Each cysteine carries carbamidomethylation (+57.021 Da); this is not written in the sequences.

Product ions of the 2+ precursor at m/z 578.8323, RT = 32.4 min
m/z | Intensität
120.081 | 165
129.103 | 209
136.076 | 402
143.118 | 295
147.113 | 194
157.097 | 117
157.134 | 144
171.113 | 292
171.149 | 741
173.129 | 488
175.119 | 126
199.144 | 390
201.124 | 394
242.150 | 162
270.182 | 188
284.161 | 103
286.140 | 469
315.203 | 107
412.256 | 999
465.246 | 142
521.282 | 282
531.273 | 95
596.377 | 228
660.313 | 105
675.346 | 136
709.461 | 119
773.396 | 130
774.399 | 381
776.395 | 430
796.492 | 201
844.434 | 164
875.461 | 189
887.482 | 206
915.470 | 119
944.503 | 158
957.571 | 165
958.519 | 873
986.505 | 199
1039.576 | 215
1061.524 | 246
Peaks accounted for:
y1-18	129.103
y1	147.113
a2	171.149
b2	199.144
b3	270.182
internal TSP	286.140
y7	774.399
y8	887.482
y9	958.519
y10-18	1039.576
Assignment: VVAINDLTSPK
Reliability: 0.80
Could also be: something unlisted (0.20)
Measured neutral mass: 1155.650 Da

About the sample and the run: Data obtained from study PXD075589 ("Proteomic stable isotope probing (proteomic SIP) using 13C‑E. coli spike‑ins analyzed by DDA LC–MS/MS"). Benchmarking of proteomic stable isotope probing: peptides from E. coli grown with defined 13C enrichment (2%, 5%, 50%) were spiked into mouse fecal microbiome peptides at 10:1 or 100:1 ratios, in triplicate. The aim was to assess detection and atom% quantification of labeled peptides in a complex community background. Conditions of this sample: organism: mouse gut microbiome with Escherichia coli spike-in; material: feces peptides spiked with E. coli peptides; treatment: 13C-labeled E. coli peptide spike-in; dose: 2 atom% 13C. Proteins were cut into peptides with trypsin. Instrument: Orbitrap Fusion (fragmentation by HCD).